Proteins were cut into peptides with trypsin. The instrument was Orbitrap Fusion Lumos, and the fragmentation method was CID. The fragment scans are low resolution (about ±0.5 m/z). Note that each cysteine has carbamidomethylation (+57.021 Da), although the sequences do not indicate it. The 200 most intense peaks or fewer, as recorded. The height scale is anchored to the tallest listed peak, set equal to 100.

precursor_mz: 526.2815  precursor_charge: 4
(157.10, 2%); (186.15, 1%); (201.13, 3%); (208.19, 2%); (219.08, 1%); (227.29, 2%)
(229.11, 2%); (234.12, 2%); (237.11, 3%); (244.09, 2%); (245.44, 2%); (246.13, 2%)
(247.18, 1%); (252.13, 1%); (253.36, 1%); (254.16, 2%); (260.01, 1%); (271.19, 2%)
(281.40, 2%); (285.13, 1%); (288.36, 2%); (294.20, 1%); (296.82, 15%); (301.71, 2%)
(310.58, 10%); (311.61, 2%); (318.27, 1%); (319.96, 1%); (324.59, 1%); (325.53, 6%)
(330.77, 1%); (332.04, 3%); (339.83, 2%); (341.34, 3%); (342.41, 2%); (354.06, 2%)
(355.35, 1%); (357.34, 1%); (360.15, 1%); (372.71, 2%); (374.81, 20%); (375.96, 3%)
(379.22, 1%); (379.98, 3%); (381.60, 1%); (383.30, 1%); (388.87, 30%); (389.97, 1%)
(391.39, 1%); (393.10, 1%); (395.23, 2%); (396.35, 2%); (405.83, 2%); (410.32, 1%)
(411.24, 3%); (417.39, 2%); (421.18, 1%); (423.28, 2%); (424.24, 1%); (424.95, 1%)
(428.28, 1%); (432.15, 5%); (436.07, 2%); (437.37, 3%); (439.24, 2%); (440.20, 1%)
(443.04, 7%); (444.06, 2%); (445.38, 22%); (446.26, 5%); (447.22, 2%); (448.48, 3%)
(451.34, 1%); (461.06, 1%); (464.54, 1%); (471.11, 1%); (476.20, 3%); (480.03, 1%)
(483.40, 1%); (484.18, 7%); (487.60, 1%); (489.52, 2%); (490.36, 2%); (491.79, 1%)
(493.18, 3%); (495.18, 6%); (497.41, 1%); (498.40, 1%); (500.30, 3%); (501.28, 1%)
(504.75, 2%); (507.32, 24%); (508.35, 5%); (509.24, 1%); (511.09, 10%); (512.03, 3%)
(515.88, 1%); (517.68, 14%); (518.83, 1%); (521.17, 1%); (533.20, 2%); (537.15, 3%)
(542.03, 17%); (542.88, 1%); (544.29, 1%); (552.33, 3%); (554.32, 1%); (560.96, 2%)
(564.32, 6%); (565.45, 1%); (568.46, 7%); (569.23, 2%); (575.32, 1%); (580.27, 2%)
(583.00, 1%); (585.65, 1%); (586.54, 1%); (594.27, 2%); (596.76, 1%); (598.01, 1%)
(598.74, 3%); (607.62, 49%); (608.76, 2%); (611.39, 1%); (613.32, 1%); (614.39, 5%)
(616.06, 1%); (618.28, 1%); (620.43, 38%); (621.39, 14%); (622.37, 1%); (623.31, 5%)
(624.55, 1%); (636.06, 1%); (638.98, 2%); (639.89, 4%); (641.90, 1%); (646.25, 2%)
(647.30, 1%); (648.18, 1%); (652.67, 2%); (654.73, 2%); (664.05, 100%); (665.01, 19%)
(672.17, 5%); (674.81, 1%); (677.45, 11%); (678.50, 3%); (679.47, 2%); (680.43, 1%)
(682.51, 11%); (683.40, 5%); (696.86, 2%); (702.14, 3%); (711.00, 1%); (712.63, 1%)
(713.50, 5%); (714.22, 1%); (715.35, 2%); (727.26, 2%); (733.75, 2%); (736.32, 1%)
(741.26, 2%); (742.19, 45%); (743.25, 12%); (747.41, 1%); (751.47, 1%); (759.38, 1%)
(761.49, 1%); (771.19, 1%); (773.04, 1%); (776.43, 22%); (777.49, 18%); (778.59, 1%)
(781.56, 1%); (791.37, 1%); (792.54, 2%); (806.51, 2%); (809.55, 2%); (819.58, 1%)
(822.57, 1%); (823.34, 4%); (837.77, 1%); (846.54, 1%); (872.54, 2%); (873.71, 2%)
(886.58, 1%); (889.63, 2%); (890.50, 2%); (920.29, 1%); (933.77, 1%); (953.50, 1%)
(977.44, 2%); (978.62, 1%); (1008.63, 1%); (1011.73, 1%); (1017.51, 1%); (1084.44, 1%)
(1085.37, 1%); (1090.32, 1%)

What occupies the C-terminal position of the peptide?
Lysine (K).

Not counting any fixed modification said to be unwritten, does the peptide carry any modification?
No, none to report.

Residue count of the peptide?
It contains 19 residues.

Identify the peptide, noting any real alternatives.
1. LHQAGIGVIMDWVPGHFPK, 0.99

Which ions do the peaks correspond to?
[(664.05, "y(11)++"), (607.62, "y(10)++"), (742.19, "y(13)++"), (620.43, "b(6)+"), (388.87, "b(8)++"), (507.32, "b(5)+"), (445.38, "b(9)++"), (776.43, "b(8)+"), (542.03, "y(9)++"), (621.39, "b(6)+ isotope"), (682.51, "y(6)+"), (677.45, "b(7)+"), (310.58, "b(6)++"), (511.09, "b(10)++"), (683.40, "y(6)+ isotope"), (713.50, "y(12)++"), (508.35, "b(5)+ isotope"), (678.50, "b(7)+ isotope")]

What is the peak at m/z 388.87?
The signal at m/z 388.87 corresponds to b(8)++, namely the first 8 residues (LHQAGIGV), charge 2+.

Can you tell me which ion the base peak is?
The ion at m/z 664.05 is y(11)++, corresponding to the last 11 residues (IMDWVPGHFPK), charge 2+.